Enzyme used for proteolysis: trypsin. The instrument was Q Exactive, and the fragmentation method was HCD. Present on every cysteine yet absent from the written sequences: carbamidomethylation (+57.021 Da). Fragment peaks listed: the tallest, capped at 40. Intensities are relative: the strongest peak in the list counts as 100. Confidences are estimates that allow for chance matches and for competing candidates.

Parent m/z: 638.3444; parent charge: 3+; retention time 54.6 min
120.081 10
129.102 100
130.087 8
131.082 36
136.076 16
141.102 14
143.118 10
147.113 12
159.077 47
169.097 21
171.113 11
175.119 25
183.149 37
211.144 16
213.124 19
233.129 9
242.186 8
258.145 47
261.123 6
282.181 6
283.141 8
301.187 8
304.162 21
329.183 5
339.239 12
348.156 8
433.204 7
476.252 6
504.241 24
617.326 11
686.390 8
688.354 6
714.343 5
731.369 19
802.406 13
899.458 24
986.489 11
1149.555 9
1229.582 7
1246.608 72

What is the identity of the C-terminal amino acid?
That is arginine (R).

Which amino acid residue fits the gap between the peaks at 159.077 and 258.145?
The residue mass of valine (V) is 99.068, which matches the gap of 99.068.

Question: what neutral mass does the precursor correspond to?
(m/z − 1.00728) × 3 = 1912.011 Da.

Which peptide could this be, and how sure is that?
SAVAPIKPYSPANLAEER - very strong

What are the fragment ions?
* 131.08 = a2
* 136.08 = Y immonium
* 141.10 = internal-AP-CO
* 143.12 = internal-AV-CO
* 159.08 = b2
* 169.10 = internal-AP
* 171.11 = internal-AV
* 175.12 = y1
* 183.15 = internal-PI-CO
* 211.14 = internal-PI
* 233.13 = internal-PY-CO
* 242.19 = internal-IK
* 258.15 = b3
* 261.12 = internal-PY
* 282.18 = internal-API
* 283.14 = internal-PAN
* 301.19 = a4
* 304.16 = y2
* 329.18 = b4
* 339.24 = internal-PIK
* 348.16 = internal-PYS
* 433.20 = y3
* 476.25 = internal-KPYS
* 504.24 = y4
* 617.33 = y5
* 686.39 = internal-PIKPYS
* 714.34 = y6-NH3
* 731.37 = y6
* 802.41 = y7
* 899.46 = y8
* 986.49 = y9
* 1149.56 = y10
* 1229.58 = y11-NH3
* 1246.61 = y11

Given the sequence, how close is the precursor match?
Calculated m/z: 638.3424; error: +3.1 ppm.

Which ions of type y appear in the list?
y1, y2, y3, y4, y5, y6, y7, y8, y9, y10 and y11.